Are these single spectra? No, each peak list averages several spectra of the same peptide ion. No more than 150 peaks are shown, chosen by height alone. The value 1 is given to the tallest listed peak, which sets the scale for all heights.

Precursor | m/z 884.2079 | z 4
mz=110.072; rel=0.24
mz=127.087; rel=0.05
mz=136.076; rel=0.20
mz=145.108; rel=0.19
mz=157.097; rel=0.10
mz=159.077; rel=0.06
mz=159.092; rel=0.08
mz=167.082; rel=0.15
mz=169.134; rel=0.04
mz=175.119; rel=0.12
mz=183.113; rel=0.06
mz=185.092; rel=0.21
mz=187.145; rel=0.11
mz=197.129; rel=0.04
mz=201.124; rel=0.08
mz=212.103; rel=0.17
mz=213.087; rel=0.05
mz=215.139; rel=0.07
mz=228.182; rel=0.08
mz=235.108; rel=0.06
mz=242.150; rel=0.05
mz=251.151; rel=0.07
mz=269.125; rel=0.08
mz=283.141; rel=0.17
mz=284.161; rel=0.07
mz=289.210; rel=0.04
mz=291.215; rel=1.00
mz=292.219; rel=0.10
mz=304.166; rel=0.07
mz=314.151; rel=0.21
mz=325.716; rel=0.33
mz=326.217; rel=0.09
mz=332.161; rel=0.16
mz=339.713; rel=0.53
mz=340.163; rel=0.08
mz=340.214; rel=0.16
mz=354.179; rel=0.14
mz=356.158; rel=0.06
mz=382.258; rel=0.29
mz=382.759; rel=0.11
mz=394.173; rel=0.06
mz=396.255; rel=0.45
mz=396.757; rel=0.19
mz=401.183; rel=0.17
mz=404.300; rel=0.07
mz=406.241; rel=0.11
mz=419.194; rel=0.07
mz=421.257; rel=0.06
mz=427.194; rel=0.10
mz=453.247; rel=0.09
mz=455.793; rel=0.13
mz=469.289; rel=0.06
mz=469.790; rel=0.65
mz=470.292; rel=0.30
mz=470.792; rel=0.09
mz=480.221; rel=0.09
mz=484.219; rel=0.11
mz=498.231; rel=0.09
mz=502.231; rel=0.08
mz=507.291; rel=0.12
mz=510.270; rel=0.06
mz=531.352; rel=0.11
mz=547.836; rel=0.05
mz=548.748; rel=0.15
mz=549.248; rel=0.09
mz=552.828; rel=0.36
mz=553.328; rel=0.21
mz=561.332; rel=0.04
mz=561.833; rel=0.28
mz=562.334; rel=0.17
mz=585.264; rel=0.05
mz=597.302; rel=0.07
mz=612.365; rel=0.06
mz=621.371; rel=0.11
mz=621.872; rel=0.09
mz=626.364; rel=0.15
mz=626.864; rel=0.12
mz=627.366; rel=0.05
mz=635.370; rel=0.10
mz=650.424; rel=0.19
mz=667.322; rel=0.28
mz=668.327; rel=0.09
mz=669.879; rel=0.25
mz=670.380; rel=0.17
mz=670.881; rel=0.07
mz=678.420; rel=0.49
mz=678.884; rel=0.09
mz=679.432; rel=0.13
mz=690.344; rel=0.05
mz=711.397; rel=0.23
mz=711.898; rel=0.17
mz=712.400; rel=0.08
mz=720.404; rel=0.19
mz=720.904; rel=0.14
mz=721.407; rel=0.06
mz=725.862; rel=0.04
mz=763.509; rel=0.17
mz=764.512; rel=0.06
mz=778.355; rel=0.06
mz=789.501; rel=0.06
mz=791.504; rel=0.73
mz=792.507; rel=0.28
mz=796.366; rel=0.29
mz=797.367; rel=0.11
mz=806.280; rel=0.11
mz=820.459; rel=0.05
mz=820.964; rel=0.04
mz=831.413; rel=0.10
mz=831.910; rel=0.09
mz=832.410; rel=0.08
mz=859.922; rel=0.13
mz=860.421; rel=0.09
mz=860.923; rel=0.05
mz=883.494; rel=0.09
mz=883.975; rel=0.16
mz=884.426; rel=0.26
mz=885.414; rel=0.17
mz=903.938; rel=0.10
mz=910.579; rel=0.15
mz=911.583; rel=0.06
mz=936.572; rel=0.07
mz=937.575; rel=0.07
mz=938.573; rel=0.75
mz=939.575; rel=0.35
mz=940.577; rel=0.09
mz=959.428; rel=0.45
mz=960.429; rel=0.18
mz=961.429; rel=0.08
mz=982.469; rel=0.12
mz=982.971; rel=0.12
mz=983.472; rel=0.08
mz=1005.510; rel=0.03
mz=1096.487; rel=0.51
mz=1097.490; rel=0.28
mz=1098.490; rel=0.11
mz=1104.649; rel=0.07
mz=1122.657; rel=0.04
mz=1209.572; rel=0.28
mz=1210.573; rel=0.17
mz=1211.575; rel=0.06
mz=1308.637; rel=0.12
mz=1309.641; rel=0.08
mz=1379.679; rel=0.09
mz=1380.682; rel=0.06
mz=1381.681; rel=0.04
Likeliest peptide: [iTRAQ4plex]-K[iTRAQ4plex]NFIFPSFSTISASGPNAAVIHYEC[Carbamidomethyl]TDK[iTRAQ4plex]
Posterior probability: 0.99
Other possibilities: none close
Chemical formula: C152[13C]9H245N38[15N]3O46S
Matched intensity: 80%
Taxon: Plasmodium falciparum
Residues the ladder does not order: K1-N2, P6-S7, T10-I11, S12-S14, P16-N17
Annotated peaks: 110.072 Imm-H, 136.076 Imm-Y, 145.108 cleaved tag, 157.097 internal PS-CO, 159.077 internal SA, 167.082 internal PS-H2O, 183.113 internal IS-H2O, 185.092 internal PS, 187.145 internal TI-CO, 197.129 internal TI-H2O, 201.124 internal IS, 212.103 internal PN, 215.139 internal TI, 235.108 internal SF, 242.150 internal AAV, 251.151 internal IH, 269.125 internal GPN, 283.141 internal PNA, 291.215 y(1), 292.219 y(1) 13C, 314.151 internal FPS-H2O, 332.161 internal FPS, 339.713 b(3)++, 340.163 internal GPNA, 340.214 b(3)++ 13C, 354.179 internal PNAA, 356.158 internal SGPN, 396.255 b(4)++, 396.757 b(4)++ 13C, 406.241 y(2), 419.194 internal PSFS, 421.257 internal AVIH, 453.247 internal PNAAV, 469.790 b(5)++, 470.292 b(5)++ 13C, 470.792 b(5)++ 13C2, 480.221 y(6)++, 507.291 y(3), 531.352 b(2), 548.748 y(7)++, 549.248 y(7)++ 13C, 552.828 b(7)-H2O++, 553.328 b(7)-H2O++ 13C, 561.833 b(7)++, 562.334 b(7)++ 13C, 626.364 b(8)-H2O++, 626.864 b(8)-H2O++ 13C, 627.366 b(8)-H2O++ 13C2, 635.370 b(8)++, 650.424 a(3), 667.322 y(4), 668.327 y(4) 13C, 669.879 b(9)-H2O++, 670.380 b(9)-H2O++ 13C, 670.881 b(9)-H2O++ 13C2, 678.420 b(3), 678.884 b(9)++, 679.432 b(3) 13C, 690.344 y(10)++, 720.404 b(10)-H2O++, 720.904 b(10)-H2O++ 13C, 721.407 b(10)-H2O++ 13C2, 725.862 y(11)++, 763.509 a(4), 764.512 a(4) 13C, 778.355 y(5)-H2O, 791.504 b(4), 792.507 b(4) 13C, 796.366 y(5), 797.367 y(5) 13C, 820.459 b(12)-H2O++, 820.964 b(12)-H2O++ 13C, 831.413 y(13)++, 831.910 y(13)++ 13C, 832.410 y(13)++ 13C2, 859.922 y(14)++, 860.421 y(14)++ 13C, 860.923 y(14)++ 13C2, 910.579 a(5), 911.583 a(5) 13C, 938.573 b(5), 939.575 b(5) 13C, 940.577 b(5) 13C2, 959.428 y(6), 960.429 y(6) 13C, 961.429 y(6) 13C2, 982.469 y(17)++, 982.971 y(17)++ 13C, 983.472 y(17)++ 13C2, 1096.487 y(7), 1097.490 y(7) 13C, 1098.490 y(7) 13C2, 1104.649 b(7)-H2O, 1122.657 b(7), 1209.572 y(8), 1210.573 y(8) 13C, 1211.575 y(8) 13C2, 1308.637 y(9), 1309.641 y(9) 13C, 1379.679 y(10), 1380.682 y(10) 13C, 1381.681 y(10) 13C2

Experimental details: Material from Plasmodium falciparum was analysed. These are HCD spectra.